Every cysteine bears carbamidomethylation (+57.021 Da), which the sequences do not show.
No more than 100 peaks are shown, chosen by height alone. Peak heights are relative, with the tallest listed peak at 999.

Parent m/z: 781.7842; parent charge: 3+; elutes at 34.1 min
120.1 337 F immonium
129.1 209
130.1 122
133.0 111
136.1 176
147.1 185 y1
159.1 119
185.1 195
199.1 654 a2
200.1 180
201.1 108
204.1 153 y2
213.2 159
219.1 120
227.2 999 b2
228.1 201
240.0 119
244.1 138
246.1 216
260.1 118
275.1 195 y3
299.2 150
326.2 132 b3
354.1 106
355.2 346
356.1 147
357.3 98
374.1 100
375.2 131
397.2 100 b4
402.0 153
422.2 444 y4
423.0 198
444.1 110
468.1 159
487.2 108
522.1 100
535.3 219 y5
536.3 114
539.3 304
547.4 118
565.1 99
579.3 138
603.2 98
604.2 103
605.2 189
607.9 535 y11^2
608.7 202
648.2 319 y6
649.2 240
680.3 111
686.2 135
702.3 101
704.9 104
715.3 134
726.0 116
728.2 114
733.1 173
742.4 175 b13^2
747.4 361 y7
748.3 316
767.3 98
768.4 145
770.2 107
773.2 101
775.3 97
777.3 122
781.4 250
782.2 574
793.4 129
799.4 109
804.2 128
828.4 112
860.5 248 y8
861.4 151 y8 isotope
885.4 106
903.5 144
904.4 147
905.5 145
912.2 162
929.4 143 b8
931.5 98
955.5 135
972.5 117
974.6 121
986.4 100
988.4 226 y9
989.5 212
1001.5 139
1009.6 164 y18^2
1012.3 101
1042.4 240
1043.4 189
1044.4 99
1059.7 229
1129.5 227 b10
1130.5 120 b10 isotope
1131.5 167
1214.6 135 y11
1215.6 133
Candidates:
1. ILVAQKFEAEPEQLVLIFAGK - 0.99
Modifications: none
Formula: C111H179N25O30
Error: +2.5 ppm
Cleavages seen: 14 of 20
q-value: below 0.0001
Organism: Drosophila melanogaster
Observed mass: 2342.331 Da

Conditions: The study covers Drosophila melanogaster and Homo sapiens. Experimental condition: strain: S2. For digestion, trypsin was used. The instrument used was Orbitrap Fusion. The fragment scans are low resolution (about ±0.5 m/z).